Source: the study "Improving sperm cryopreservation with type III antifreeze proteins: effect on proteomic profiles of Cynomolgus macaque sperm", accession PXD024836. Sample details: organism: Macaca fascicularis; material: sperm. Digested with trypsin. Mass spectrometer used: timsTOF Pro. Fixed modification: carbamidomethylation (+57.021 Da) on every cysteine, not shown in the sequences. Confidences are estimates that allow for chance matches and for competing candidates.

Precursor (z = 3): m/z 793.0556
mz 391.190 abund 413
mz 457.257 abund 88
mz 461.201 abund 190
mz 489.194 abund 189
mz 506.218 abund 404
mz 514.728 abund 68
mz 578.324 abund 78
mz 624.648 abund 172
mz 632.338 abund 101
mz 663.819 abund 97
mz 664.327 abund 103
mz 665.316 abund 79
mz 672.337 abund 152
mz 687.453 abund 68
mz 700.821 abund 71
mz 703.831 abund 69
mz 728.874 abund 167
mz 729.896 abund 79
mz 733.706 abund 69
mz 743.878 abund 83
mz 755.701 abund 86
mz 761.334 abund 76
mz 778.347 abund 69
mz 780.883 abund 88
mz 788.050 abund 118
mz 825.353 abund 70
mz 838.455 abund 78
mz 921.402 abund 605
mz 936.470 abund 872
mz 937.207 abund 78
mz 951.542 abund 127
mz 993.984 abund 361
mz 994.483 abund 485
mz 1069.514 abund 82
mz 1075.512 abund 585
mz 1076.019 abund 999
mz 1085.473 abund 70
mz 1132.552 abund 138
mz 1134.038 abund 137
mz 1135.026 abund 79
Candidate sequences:
1. LNYDPTIRPICLPCTEGTTR (confidence 90%)
Mods: only the fixed ones
Formula: C101H165N29O33S2
Calculated mass: 2376.1566 Da
Bonds covered: 8 of 19
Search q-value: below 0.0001
Observed mass: 2376.145 Da
Peak identities:
m/z 391.19: b3
m/z 461.20: y8++
m/z 489.19: b4-NH3
m/z 506.22: b4
m/z 663.82: b11-NH3++
m/z 664.33: y6
m/z 672.34: b11++
m/z 728.87: b12++
m/z 780.88: y13++
m/z 921.40: y8
m/z 936.47: y16++
m/z 993.98: y17++
m/z 994.48: y17++ isotope
m/z 1075.51: y18++
m/z 1076.02: y18++ isotope
m/z 1132.55: y19++